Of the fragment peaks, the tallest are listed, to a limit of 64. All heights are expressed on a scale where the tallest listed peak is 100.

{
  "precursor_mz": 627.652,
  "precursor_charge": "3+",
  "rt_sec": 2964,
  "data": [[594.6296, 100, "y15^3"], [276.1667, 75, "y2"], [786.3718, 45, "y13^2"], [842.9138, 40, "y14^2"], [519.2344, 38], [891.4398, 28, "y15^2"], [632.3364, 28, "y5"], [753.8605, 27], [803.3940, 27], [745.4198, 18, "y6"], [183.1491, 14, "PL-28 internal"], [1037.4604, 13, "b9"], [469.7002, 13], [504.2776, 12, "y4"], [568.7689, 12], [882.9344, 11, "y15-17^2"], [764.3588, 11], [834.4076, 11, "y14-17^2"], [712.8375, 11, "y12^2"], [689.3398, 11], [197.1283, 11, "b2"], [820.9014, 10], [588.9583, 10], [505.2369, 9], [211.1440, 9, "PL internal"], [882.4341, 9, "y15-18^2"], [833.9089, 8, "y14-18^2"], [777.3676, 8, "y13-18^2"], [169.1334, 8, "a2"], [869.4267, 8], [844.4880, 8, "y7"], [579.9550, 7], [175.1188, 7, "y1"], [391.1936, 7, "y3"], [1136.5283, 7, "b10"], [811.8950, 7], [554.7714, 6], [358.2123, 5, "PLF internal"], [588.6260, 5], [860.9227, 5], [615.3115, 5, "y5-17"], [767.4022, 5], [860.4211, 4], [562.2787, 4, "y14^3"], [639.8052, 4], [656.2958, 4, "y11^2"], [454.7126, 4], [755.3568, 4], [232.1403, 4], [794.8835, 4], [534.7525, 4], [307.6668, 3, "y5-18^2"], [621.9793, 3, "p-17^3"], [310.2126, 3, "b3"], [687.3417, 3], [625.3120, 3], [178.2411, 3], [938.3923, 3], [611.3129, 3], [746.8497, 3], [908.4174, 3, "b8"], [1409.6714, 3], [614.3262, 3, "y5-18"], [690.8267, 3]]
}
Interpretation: VPLFINEGEVIQIDTR with a calcium ion in place of two protons (+37.947 Da) (unlocalised) - fairly confident, 90%
Neutral mass: 1879.934 Da

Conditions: organism=Prevotella intermedia ATCC 25611 = DSM 20706. Sample details: strain: ATCC 25611. Enzyme used for proteolysis: trypsin. Fragmentation: HCD; instrument: Orbitrap Fusion Lumos.